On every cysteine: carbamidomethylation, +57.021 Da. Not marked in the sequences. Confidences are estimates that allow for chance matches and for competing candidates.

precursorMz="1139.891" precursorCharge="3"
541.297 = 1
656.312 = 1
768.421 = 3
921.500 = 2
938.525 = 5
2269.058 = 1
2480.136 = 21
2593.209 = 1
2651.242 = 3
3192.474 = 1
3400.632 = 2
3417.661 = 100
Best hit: ILAQDNLGLPN(deam)GLTFDAFSSQLCWVDAGTHR (toss-up) / ILAQDNLGLPNGLTFDAFSSQ(deam)LCWVDAGTHR (long shot)
Positional isomers that this scan does not fully resolve.
Observed mass: 3416.651 Da
Assignments, taking the likeliest candidate:
541.297 b5
656.312 y6
768.421 b7
921.500 b9-NH3
938.525 b9
2480.136 y22
2593.209 y23
3417.661 p

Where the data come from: The sample was taken from Mus musculus. Recorded for this sample: material: sperm from caudal epididymis; time: 8 weeks old; multiplexed genotypes: Tmem232 knockout and wild type. Proteolysis was carried out with trypsin. The peptides were measured on timsTOF Pro. Processing: isotope clusters collapsed and converted to charge 1; other peaks left as measured.